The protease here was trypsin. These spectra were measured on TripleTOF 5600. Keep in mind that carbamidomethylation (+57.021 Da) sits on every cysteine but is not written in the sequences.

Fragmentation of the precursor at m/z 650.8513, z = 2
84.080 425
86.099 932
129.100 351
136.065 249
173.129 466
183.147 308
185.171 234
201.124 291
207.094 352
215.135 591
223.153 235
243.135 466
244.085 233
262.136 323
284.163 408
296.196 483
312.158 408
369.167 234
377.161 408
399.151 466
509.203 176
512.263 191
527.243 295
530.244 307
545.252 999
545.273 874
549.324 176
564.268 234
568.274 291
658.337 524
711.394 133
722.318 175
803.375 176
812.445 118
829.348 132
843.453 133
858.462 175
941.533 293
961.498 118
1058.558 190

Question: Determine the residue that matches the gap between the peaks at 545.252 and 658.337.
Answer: A residue mass of 113.084, that of leucine or isoleucine (L/I), matches the observed gap of 113.085.

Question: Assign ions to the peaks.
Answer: 84.080 imm K-NH3 | 86.099 imm L/I | 129.100 y1-H2O | 215.135 a2 | 243.135 b2 | 262.136 y2 | 312.158 b3-H2O | 377.161 y3 | 399.151 int(PADD) | 527.243 y5-H2O | 545.252 y5 | 658.337 y6 | 858.462 y8 | 1058.558 y10

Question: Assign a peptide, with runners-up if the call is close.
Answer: LESITVLPADDK (firm)

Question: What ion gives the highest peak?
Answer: The peak at m/z 545.252 is assigned to y5, which represents the last 5 residues (PADDK), charge 1+.

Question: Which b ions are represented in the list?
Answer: b2.